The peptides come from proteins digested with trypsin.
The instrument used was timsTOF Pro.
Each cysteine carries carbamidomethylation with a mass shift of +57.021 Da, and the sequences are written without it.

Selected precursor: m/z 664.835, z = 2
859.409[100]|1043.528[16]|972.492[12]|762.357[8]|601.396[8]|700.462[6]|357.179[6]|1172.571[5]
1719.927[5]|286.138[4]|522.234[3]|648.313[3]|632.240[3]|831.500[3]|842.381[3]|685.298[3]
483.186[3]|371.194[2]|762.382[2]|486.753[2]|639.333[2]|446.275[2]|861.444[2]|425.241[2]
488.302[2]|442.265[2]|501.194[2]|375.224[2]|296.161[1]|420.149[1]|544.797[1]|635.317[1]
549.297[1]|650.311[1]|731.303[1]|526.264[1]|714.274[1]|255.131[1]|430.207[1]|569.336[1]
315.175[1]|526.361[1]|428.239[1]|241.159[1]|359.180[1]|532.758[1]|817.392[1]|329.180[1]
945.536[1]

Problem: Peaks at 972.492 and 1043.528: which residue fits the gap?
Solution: The gap equals 71.036 and corresponds to alanine (A), which has a residue mass of 71.037.

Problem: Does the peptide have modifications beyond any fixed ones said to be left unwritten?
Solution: Modifications to report: none.

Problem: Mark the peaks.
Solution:
648.313  y4+
762.357  y5+ +N
859.409  y6+ +P
430.207  y6++
972.492  y7+ +L
486.753  y7++
1043.528  y8+ +A
1172.571  y9+ +E
286.138  b3+ +GVE
357.179  b4+ +A
842.381  y6-NH3+
549.297  b6-H2O+
329.180  a4+
522.234  int PNFY
685.298  int PNFYY

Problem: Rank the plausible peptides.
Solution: GVEALPNFYYR [99%]

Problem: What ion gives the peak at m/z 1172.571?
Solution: m/z 1172.571 is labelled y9+, which refers to the last 9 residues (EALPNFYYR), charge 1+.

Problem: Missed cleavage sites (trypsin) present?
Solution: Count: 0.

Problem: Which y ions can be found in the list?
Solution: y4, y5, y6, y7, y8 and y9.

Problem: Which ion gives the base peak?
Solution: The signal at m/z 859.409 is annotated y6+: the last 6 residues (PNFYYR), charge 1+.